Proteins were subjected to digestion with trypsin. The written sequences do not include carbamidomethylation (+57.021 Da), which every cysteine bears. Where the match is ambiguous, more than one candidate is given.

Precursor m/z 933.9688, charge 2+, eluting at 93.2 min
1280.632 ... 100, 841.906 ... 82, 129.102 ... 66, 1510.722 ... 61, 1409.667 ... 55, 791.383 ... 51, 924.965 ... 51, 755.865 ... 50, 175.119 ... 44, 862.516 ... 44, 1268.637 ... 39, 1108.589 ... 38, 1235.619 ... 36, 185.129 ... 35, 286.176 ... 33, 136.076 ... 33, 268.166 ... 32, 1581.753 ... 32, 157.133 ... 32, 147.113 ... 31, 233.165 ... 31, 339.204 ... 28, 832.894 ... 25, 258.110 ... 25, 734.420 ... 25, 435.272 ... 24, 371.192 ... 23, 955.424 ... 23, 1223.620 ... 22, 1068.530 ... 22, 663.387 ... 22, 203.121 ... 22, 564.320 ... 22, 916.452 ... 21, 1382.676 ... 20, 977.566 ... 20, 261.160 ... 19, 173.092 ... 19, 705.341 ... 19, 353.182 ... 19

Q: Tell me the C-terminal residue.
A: R, arginine.

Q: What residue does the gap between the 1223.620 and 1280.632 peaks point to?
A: The spacing comes out at 57.012. That corresponds to glycine (G), residue mass 57.021.

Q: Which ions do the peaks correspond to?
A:
175.119,y1
435.272,y3
564.320,y4
663.387,y5
734.420,y6
862.516,y7
1108.589,y9
1223.620,y10
1280.632,y11
1409.667,y12
705.341,y12++
1510.722,y13
755.865,y13++
1581.753,y14
791.383,y14++
841.906,y15++
185.129,b2
286.176,b3
268.166,b3-H2O
339.204,b4-H2O
157.133,a2
924.965,precursor-H2O++
173.092,int. TA
233.165,int. FL-CO
261.160,int. FL

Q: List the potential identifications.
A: ALTATEGDMDKAVEFLR
P(correct): 99%